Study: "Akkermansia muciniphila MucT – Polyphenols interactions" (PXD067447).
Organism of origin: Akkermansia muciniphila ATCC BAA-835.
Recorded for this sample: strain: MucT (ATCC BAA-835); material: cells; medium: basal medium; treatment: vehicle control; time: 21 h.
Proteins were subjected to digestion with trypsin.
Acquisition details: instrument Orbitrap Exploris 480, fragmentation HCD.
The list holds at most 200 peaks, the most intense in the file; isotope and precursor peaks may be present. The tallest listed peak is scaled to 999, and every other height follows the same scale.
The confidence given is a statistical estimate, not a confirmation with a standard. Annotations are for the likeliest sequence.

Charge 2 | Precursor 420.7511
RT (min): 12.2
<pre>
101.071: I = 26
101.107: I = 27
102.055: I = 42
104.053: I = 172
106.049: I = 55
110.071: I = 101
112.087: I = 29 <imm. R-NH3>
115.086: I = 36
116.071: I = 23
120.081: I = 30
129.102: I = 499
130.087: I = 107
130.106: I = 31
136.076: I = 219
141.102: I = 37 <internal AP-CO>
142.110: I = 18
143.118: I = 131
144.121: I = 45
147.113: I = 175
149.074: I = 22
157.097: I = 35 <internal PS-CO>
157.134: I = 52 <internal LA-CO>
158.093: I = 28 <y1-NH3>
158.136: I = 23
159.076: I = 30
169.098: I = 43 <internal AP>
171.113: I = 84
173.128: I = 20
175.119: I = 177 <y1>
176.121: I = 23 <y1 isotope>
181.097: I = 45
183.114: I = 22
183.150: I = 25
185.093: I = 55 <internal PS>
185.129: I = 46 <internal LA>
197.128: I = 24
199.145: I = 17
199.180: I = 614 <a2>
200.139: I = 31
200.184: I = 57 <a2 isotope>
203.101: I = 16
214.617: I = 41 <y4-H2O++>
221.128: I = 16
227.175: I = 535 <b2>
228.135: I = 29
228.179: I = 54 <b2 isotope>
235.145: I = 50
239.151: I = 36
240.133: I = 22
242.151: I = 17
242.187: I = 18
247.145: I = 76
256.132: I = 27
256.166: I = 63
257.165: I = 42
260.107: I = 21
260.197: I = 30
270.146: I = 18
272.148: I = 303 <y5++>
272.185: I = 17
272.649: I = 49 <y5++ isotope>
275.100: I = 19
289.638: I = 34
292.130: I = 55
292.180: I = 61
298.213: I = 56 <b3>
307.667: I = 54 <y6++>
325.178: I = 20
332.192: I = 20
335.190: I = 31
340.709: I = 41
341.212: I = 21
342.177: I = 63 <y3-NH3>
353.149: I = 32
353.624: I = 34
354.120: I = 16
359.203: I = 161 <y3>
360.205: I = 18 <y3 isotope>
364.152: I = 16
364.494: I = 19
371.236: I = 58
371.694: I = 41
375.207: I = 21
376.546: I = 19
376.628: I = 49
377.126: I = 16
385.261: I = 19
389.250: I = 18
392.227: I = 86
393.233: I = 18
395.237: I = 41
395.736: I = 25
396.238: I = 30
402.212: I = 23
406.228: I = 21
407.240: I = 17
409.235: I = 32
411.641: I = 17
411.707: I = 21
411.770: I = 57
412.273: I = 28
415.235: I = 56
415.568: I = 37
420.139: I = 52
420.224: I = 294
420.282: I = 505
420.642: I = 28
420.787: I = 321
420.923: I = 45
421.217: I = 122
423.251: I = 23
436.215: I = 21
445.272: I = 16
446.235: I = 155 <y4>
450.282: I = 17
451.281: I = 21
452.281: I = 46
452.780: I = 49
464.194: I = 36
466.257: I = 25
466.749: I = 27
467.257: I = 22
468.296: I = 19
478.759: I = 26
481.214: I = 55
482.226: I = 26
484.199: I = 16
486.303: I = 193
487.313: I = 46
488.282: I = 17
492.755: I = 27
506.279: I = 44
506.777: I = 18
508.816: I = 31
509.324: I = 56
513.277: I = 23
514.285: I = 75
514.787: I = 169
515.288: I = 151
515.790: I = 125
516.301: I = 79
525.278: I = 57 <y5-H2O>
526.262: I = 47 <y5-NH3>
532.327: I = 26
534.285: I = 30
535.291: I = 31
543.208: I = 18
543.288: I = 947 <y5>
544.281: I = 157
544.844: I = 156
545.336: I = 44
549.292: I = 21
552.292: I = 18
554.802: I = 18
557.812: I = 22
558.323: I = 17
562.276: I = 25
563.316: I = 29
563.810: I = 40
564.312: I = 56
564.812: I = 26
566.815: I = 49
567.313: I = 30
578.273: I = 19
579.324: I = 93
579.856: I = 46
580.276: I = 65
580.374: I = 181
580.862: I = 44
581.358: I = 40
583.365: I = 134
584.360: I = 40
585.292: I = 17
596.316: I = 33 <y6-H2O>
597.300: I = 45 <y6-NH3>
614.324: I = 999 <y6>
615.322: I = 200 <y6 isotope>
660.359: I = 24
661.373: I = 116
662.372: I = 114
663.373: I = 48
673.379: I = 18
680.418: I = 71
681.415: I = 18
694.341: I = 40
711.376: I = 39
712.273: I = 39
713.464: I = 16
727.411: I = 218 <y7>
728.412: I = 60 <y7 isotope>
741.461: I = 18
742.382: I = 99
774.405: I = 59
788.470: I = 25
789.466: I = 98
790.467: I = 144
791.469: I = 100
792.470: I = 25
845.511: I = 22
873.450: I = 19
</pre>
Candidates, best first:
#1 ILAPSPSR | 99%
Modifications: none
Formula: C37H65N11O11
Calculated monoisotopic mass: 839.4865 Da
Precursor error: +1.4 ppm
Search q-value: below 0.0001
Source protein: beta-N-acetylhexosaminidase (Amuc_1815, B2UN22)
Position in protein: 68-75
Organism: Akkermansia muciniphila
Measured neutral mass: 839.488 Da
Order not fixed by the main ion series: P6-S7